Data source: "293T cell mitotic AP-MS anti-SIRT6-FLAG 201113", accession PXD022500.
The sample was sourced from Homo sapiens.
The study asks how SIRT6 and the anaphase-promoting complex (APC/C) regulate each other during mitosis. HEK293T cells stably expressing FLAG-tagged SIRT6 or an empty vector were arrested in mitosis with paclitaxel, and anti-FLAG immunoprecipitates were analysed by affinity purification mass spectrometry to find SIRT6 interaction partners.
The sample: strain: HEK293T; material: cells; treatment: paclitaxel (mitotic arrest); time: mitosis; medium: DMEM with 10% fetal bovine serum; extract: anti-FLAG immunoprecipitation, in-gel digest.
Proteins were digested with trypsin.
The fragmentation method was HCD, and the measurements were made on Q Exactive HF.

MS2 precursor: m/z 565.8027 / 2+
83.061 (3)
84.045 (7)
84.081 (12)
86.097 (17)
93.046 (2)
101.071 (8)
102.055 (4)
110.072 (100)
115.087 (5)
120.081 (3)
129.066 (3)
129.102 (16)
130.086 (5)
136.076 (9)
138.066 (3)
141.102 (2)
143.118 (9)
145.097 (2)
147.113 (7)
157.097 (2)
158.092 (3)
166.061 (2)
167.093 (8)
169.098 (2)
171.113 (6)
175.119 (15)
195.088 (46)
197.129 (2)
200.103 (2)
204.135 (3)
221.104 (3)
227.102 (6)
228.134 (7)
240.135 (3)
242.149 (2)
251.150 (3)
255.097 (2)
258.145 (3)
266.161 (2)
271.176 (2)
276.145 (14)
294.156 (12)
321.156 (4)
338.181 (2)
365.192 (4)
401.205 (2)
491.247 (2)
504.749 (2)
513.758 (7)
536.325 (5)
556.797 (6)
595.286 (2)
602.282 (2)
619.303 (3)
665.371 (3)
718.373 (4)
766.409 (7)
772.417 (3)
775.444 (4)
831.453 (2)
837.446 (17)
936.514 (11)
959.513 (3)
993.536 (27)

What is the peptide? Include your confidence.
HGVATEVVYR (firm, 99%)

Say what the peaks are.
y(1)+ 175.12 | y(2)+ 338.18 | y(4)+ 536.33 | y(6)+ 766.41 | y(7)+ 837.45 | y(8)+ 936.51 | y(9)+ 993.54 | b(2)+ 195.09 | b(3)+ 294.16 | b(4)+ 365.19 | b(6)+ 595.29 | y(1)-NH3+ 158.09 | y(2)-NH3+ 321.16 | b(3)-H2O+ 276.15 | a(2)+ 167.09 | a(3)+ 266.16 | p-H2O++ 556.80 | internal GV-CO 129.10 | internal VA-CO 143.12 | internal GV 157.10 | internal VA 171.11 | internal GVA 228.13 | internal VATE 401.21 | internal EVVY 491.25 | imm. E-H2O 84.05 | imm. E 102.06 | imm. H 110.07 | imm. Y 136.08

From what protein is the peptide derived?
GDNF-inducible zinc finger protein 1 (GZF1, Q9H116), residues 340 to 349.